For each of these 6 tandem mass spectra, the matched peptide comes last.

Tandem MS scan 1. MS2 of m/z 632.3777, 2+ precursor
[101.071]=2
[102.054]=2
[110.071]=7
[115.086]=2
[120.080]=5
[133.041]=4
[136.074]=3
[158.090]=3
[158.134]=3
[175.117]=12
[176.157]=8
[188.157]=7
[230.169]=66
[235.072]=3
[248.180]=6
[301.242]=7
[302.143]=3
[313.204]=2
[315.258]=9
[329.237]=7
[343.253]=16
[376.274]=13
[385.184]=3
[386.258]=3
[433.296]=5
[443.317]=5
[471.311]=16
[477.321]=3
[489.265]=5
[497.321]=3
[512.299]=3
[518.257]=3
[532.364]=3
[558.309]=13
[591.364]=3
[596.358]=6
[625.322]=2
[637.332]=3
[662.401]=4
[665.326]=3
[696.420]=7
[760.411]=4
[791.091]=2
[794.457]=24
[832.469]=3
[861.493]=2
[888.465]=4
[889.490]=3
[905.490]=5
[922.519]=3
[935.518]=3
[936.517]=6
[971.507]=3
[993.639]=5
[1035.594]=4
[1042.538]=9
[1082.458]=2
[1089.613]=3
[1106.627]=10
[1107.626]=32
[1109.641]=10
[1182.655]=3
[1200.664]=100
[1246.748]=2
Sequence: [TMT6plex]-VC[Carbamidomethyl]LANTK[TMT6plex]
P(correct): 90%
Calculated mass: 1262.7422 Da | Matched intensity: 22% | Bonds covered: 6 of 6 | From protein: MAM and LDL-receptor class A domain-containing protein (NEMVEDRAFT_v1g239043, A7RL31) | Taxon: Nematostella vectensis
Ions assigned:
[101.071]=2 (?)
[102.054]=2 (?)
[110.071]=7 (?)
[115.086]=2 (?)
[120.080]=5 (?)
[133.041]=4 (C(cam) immonium)
[136.074]=3 (?)
[158.090]=3 (?)
[158.134]=3 (?)
[175.117]=12 (?)
[176.157]=8 (?)
[188.157]=7 (?)
[230.169]=66 (tag ion)
[235.072]=3 (?)
[248.180]=6 (?)
[301.242]=7 (a1)
[302.143]=3 (?)
[313.204]=2 (?)
[315.258]=9 (?)
[329.237]=7 (b1)
[343.253]=16 (?)
[376.274]=13 (y1)
[385.184]=3 (?)
[386.258]=3 (?)
[433.296]=5 (?)
[443.317]=5 (?)
[471.311]=16 (?)
[477.321]=3 (y2)
[489.265]=5 (b2)
[497.321]=3 (?)
[512.299]=3 (?)
[518.257]=3 (?)
[532.364]=3 (?)
[558.309]=13 (?)
[591.364]=3 (y3)
[596.358]=6 (?)
[625.322]=2 (?)
[637.332]=3 (?)
[662.401]=4 (y4)
[665.326]=3 (?)
[696.420]=7 (?)
[760.411]=4 (?)
[791.091]=2 (?)
[794.457]=24 (?)
[832.469]=3 (?)
[861.493]=2 (?)
[888.465]=4 (?)
[889.490]=3 (?)
[905.490]=5 (?)
[922.519]=3 (?)
[935.518]=3 (y6)
[936.517]=6 (?)
[971.507]=3 (?)
[993.639]=5 (?)
[1035.594]=4 (?)
[1042.538]=9 (?)
[1082.458]=2 (?)
[1089.613]=3 (?)
[1106.627]=10 (?)
[1107.626]=32 (?)
[1109.641]=10 (?)
[1182.655]=3 (?)
[1200.664]=100 (?)
[1246.748]=2 (?)

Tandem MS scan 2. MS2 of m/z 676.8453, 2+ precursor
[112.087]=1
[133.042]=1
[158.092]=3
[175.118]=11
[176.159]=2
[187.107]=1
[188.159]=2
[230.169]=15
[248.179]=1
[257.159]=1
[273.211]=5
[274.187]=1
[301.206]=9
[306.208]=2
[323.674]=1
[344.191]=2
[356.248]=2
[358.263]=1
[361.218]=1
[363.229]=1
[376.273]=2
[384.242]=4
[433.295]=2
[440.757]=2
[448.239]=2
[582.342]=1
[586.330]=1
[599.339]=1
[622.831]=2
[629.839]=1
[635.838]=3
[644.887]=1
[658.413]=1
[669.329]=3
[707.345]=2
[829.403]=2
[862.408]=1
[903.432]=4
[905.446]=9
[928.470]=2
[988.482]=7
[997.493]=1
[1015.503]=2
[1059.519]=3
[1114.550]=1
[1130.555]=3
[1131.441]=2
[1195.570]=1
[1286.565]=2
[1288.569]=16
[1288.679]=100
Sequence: [TMT6plex]-AM[Oxidation]PTSC[Carbamidomethyl]VSVR
P(correct): 99%
Calculated mass: 1351.6791 Da | Matched intensity: 33% | Bonds covered: 6 of 9 | From protein: UMOD/GP2/OIT3-like D8C domain-containing protein (NEMVEDRAFT_v1g239786, A7RPI5) | Taxon: Nematostella vectensis
Ions assigned:
[112.087]=1 (R-17 immonium)
[133.042]=1 (C(cam) immonium)
[158.092]=3 (y1-17)
[175.118]=11 (y1)
[176.159]=2 (?)
[187.107]=1 (?)
[188.159]=2 (?)
[230.169]=15 (tag ion)
[248.179]=1 (?)
[257.159]=1 (y2-17)
[273.211]=5 (a1)
[274.187]=1 (y2)
[301.206]=9 (b1)
[306.208]=2 (?)
[323.674]=1 (?)
[344.191]=2 (y3-17)
[356.248]=2 (?)
[358.263]=1 (?)
[361.218]=1 (y3)
[363.229]=1 (?)
[376.273]=2 (?)
[384.242]=4 (b2-64)
[433.295]=2 (?)
[440.757]=2 (?)
[448.239]=2 (b2)
[582.342]=1 (b4-64)
[586.330]=1 (?)
[599.339]=1 (?)
[622.831]=2 (?)
[629.839]=1 (?)
[635.838]=3 (?)
[644.887]=1 (?)
[658.413]=1 (?)
[669.329]=3 (?)
[707.345]=2 (y6)
[829.403]=2 (b6-64)
[862.408]=1 (?)
[903.432]=4 (?)
[905.446]=9 (y8)
[928.470]=2 (b7-64)
[988.482]=7 (y9-64)
[997.493]=1 (?)
[1015.503]=2 (b8-64)
[1059.519]=3 (?)
[1114.550]=1 (?)
[1130.555]=3 (?)
[1131.441]=2 (?)
[1195.570]=1 (?)
[1286.565]=2 (?)
[1288.569]=16 (?)
[1288.679]=100 (?)

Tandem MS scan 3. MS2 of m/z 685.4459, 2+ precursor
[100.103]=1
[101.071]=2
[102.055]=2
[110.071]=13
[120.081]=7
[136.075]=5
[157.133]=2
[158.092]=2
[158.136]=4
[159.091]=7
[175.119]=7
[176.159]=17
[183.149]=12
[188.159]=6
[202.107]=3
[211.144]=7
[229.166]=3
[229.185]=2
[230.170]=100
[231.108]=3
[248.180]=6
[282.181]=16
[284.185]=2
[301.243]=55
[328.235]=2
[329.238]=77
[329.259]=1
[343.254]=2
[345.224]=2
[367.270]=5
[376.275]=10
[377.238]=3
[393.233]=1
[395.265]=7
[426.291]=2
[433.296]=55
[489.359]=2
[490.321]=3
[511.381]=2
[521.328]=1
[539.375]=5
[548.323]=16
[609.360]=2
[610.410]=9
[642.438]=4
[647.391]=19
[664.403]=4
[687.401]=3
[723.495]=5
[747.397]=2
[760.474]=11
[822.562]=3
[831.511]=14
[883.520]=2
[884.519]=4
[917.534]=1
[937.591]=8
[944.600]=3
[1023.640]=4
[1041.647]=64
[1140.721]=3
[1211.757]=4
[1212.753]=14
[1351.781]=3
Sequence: [TMT6plex]-VPIAIVDGK[TMT6plex]
P(correct): 99%
Calculated mass: 1368.8746 Da | Matched intensity: 76% | Bonds covered: 8 of 8 | From protein: GST N-terminal domain-containing protein (NEMVEDRAFT_v1g209810, A7SBQ4) | Taxon: Nematostella vectensis
Ions assigned:
[100.103]=1 (?)
[101.071]=2 (?)
[102.055]=2 (?)
[110.071]=13 (?)
[120.081]=7 (?)
[136.075]=5 (?)
[157.133]=2 (?)
[158.092]=2 (?)
[158.136]=4 (?)
[159.091]=7 (?)
[175.119]=7 (?)
[176.159]=17 (?)
[183.149]=12 (internal PI-28)
[188.159]=6 (?)
[202.107]=3 (?)
[211.144]=7 (internal PI)
[229.166]=3 (?)
[229.185]=2 (?)
[230.170]=100 (tag ion)
[231.108]=3 (?)
[248.180]=6 (?)
[282.181]=16 (internal PIA)
[284.185]=2 (?)
[301.243]=55 (a1)
[328.235]=2 (?)
[329.238]=77 (b1)
[329.259]=1 (?)
[343.254]=2 (?)
[345.224]=2 (?)
[367.270]=5 (?)
[376.275]=10 (y1)
[377.238]=3 (?)
[393.233]=1 (?)
[395.265]=7 (internal PIAI)
[426.291]=2 (b2)
[433.296]=55 (y2)
[489.359]=2 (?)
[490.321]=3 (?)
[511.381]=2 (a3)
[521.328]=1 (y8(2+))
[539.375]=5 (b3)
[548.323]=16 (y3)
[609.360]=2 (internal PIAIVD)
[610.410]=9 (b4)
[642.438]=4 (?)
[647.391]=19 (y4)
[664.403]=4 (?)
[687.401]=3 (?)
[723.495]=5 (b5)
[747.397]=2 (?)
[760.474]=11 (y5)
[822.562]=3 (b6)
[831.511]=14 (y6)
[883.520]=2 (?)
[884.519]=4 (?)
[917.534]=1 (?)
[937.591]=8 (b7)
[944.600]=3 (y7)
[1023.640]=4 (y8-18)
[1041.647]=64 (y8)
[1140.721]=3 (?)
[1211.757]=4 (?)
[1212.753]=14 (?)
[1351.781]=3 (?)

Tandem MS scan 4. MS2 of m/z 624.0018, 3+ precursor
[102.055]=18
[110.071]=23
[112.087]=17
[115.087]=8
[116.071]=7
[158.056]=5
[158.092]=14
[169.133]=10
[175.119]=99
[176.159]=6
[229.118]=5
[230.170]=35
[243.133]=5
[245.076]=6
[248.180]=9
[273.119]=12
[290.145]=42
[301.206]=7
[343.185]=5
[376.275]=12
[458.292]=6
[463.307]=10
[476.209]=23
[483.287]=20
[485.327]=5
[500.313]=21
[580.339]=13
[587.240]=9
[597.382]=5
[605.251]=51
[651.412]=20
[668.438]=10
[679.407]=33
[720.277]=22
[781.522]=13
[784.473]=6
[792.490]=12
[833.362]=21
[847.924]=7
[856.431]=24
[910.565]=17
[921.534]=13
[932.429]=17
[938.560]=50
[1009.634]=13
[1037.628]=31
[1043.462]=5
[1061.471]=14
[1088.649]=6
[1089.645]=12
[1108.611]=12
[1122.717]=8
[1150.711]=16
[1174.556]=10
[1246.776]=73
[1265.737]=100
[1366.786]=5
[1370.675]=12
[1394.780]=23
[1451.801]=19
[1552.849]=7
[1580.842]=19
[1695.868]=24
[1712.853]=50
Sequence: [TMT6plex]-GGRPVIEVIDEGEDR
P(correct): 99%
Calculated mass: 1868.9795 Da | Matched intensity: 72% | Bonds covered: 11 of 14 | From protein: Gelsolin-like domain-containing protein (NEMVEDRAFT_v1g177729, A7RGU9) | Taxon: Nematostella vectensis
Ions assigned:
[102.055]=18 (E immonium)
[110.071]=23 (?)
[112.087]=17 (R-17 immonium)
[115.087]=8 (?)
[116.071]=7 (?)
[158.056]=5 (?)
[158.092]=14 (y1-17)
[169.133]=10 (?)
[175.119]=99 (y1)
[176.159]=6 (?)
[229.118]=5 (internal EV)
[230.170]=35 (tag ion)
[243.133]=5 (internal IE)
[245.076]=6 (internal DE)
[248.180]=9 (?)
[273.119]=12 (y2-17)
[290.145]=42 (y2)
[301.206]=7 (?)
[343.185]=5 (?)
[376.275]=12 (?)
[458.292]=6 (?)
[463.307]=10 (?)
[476.209]=23 (y4)
[483.287]=20 (b3-17)
[485.327]=5 (?)
[500.313]=21 (b3)
[580.339]=13 (b4-17)
[587.240]=9 (y5-18)
[597.382]=5 (?)
[605.251]=51 (y5)
[651.412]=20 (?)
[668.438]=10 (?)
[679.407]=33 (b5-17)
[720.277]=22 (y6)
[781.522]=13 (?)
[784.473]=6 (?)
[792.490]=12 (b6-17)
[833.362]=21 (y7)
[847.924]=7 (?)
[856.431]=24 (?)
[910.565]=17 (a7)
[921.534]=13 (b7-17)
[932.429]=17 (y8)
[938.560]=50 (b7)
[1009.634]=13 (a8)
[1037.628]=31 (b8)
[1043.462]=5 (y9-18)
[1061.471]=14 (y9)
[1088.649]=6 (?)
[1089.645]=12 (?)
[1108.611]=12 (?)
[1122.717]=8 (a9)
[1150.711]=16 (b9)
[1174.556]=10 (y10)
[1246.776]=73 (?)
[1265.737]=100 (b10)
[1366.786]=5 (a11)
[1370.675]=12 (y12)
[1394.780]=23 (b11)
[1451.801]=19 (b12)
[1552.849]=7 (a13)
[1580.842]=19 (b13)
[1695.868]=24 (b14)
[1712.853]=50 (?)

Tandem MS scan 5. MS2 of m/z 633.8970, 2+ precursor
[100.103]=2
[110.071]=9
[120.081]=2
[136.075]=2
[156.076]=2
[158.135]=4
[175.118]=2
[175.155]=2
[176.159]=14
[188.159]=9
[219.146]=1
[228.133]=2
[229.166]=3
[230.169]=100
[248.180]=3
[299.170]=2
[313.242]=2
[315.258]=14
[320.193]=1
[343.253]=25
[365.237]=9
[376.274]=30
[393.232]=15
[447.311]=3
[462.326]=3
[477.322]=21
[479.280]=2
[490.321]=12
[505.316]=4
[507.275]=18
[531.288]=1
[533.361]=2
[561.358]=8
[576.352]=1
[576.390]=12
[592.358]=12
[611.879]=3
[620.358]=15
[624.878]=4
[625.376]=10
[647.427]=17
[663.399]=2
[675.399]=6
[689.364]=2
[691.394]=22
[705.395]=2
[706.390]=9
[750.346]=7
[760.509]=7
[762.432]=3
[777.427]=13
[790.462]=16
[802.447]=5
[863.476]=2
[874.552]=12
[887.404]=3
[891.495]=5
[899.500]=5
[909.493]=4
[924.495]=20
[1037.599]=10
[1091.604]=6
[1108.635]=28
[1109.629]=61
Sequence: [TMT6plex]-YNLAVTK[TMT6plex]
P(correct): 99%
Calculated mass: 1265.7749 Da | Matched intensity: 50% | Bonds covered: 6 of 6 | From protein: Structural maintenance of chromosomes protein (NEMVEDRAFT_v1g237840, A7RFF3) | Taxon: Nematostella vectensis
Ions assigned:
[100.103]=2 (?)
[110.071]=9 (?)
[120.081]=2 (?)
[136.075]=2 (Y immonium)
[156.076]=2 (?)
[158.135]=4 (?)
[175.118]=2 (?)
[175.155]=2 (?)
[176.159]=14 (?)
[188.159]=9 (?)
[219.146]=1 (?)
[228.133]=2 (?)
[229.166]=3 (?)
[230.169]=100 (tag ion)
[248.180]=3 (?)
[299.170]=2 (internal NLA)
[313.242]=2 (?)
[315.258]=14 (?)
[320.193]=1 (?)
[343.253]=25 (?)
[365.237]=9 (a1)
[376.274]=30 (y1)
[393.232]=15 (b1)
[447.311]=3 (?)
[462.326]=3 (?)
[477.322]=21 (y2)
[479.280]=2 (a2)
[490.321]=12 (?)
[505.316]=4 (?)
[507.275]=18 (b2)
[531.288]=1 (?)
[533.361]=2 (?)
[561.358]=8 (?)
[576.352]=1 (?)
[576.390]=12 (y3)
[592.358]=12 (a3)
[611.879]=3 (?)
[620.358]=15 (b3)
[624.878]=4 (?)
[625.376]=10 (precursor-17(2+))
[647.427]=17 (y4)
[663.399]=2 (a4)
[675.399]=6 (?)
[689.364]=2 (?)
[691.394]=22 (b4)
[705.395]=2 (?)
[706.390]=9 (?)
[750.346]=7 (?)
[760.509]=7 (y5)
[762.432]=3 (?)
[777.427]=13 (?)
[790.462]=16 (b5)
[802.447]=5 (?)
[863.476]=2 (?)
[874.552]=12 (y6)
[887.404]=3 (?)
[891.495]=5 (?)
[899.500]=5 (?)
[909.493]=4 (?)
[924.495]=20 (?)
[1037.599]=10 (?)
[1091.604]=6 (?)
[1108.635]=28 (?)
[1109.629]=61 (?)

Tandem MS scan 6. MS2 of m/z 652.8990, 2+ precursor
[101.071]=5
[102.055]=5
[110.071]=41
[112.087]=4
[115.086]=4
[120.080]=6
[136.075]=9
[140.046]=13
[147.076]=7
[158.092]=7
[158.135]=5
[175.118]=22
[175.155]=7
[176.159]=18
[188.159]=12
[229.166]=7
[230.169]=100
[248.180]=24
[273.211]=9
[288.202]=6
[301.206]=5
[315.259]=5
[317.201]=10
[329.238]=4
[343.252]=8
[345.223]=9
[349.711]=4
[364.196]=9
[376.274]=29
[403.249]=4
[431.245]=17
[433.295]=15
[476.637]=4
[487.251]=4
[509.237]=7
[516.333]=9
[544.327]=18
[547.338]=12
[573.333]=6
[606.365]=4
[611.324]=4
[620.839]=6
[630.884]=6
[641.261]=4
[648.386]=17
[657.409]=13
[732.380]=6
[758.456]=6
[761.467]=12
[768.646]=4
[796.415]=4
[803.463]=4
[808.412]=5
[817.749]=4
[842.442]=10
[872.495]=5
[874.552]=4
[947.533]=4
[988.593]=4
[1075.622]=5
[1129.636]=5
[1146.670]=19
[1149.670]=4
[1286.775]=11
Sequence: [TMT6plex]-SNLLTNGK[TMT6plex]
P(correct): 99%
Calculated mass: 1303.7865 Da | Matched intensity: 42% | Bonds covered: 7 of 7 | From protein: Ubiquitin carboxyl-terminal hydrolase (NEMVEDRAFT_v1g132003, A7SU92) | Taxon: Nematostella vectensis
Ions assigned:
[101.071]=5 (?)
[102.055]=5 (?)
[110.071]=41 (?)
[112.087]=4 (?)
[115.086]=4 (?)
[120.080]=6 (?)
[136.075]=9 (?)
[140.046]=13 (?)
[147.076]=7 (?)
[158.092]=7 (?)
[158.135]=5 (?)
[175.118]=22 (?)
[175.155]=7 (?)
[176.159]=18 (?)
[188.159]=12 (?)
[229.166]=7 (?)
[230.169]=100 (tag ion)
[248.180]=24 (?)
[273.211]=9 (?)
[288.202]=6 (?)
[301.206]=5 (?)
[315.259]=5 (?)
[317.201]=10 (b1)
[329.238]=4 (?)
[343.252]=8 (?)
[345.223]=9 (?)
[349.711]=4 (?)
[364.196]=9 (?)
[376.274]=29 (y1)
[403.249]=4 (a2)
[431.245]=17 (b2)
[433.295]=15 (y2)
[476.637]=4 (?)
[487.251]=4 (?)
[509.237]=7 (?)
[516.333]=9 (a3)
[544.327]=18 (b3)
[547.338]=12 (y3)
[573.333]=6 (?)
[606.365]=4 (?)
[611.324]=4 (?)
[620.839]=6 (?)
[630.884]=6 (?)
[641.261]=4 (?)
[648.386]=17 (y4)
[657.409]=13 (b4)
[732.380]=6 (?)
[758.456]=6 (b5)
[761.467]=12 (y5)
[768.646]=4 (?)
[796.415]=4 (?)
[803.463]=4 (?)
[808.412]=5 (?)
[817.749]=4 (?)
[842.442]=10 (?)
[872.495]=5 (b6)
[874.552]=4 (y6)
[947.533]=4 (?)
[988.593]=4 (y7)
[1075.622]=5 (?)
[1129.636]=5 (?)
[1146.670]=19 (?)
[1149.670]=4 (?)
[1286.775]=11 (?)

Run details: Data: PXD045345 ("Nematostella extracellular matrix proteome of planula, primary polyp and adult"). Source organism: Nematostella vectensis. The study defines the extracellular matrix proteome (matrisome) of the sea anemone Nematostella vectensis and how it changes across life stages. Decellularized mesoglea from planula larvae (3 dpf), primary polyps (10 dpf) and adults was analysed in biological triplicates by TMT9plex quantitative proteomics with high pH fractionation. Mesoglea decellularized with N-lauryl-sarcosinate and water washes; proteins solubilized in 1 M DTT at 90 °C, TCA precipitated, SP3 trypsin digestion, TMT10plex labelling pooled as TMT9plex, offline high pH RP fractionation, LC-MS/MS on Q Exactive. Protein cleavage by trypsin. Acquisition was done on Q Exactive.